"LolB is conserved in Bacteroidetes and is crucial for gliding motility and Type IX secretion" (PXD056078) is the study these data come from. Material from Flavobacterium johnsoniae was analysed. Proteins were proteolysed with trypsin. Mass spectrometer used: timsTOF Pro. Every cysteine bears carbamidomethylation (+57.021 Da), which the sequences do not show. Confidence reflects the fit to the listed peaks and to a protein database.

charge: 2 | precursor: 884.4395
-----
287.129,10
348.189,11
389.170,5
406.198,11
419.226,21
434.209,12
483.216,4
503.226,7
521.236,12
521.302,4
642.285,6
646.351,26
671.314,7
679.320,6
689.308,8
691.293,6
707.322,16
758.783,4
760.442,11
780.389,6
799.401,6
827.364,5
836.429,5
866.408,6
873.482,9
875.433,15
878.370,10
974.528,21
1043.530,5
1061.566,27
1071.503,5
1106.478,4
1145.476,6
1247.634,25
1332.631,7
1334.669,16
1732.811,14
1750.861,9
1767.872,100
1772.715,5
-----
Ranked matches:
#1 TANFSWSTNLNLASNK (high, 99%)
Elemental formula: C77H118N22O26 | Calculated monoisotopic mass: 1766.8588 Da | Explained intensity: 72% | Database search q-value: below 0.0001 | Organism: Flavobacterium johnsoniae | Residues the ladder does not order: T1-F4, N9-L10, N11-L12, S14-K16
Ions assigned:
- y3, 348.189
- y4, 419.226
- b4, 434.209
- b5-H2O, 503.226
- b5, 521.236
- y6, 646.351
- a6, 679.320
- b6-H2O, 689.308
- b6, 707.322
- y8, 873.482
- p-H2O++, 875.433
- b8-NH3, 878.370
- y9, 974.528
- y10-H2O, 1043.530
- y10, 1061.566
- y11, 1247.634
- b12-NH3, 1332.631
- y12, 1334.669
- p, 1767.872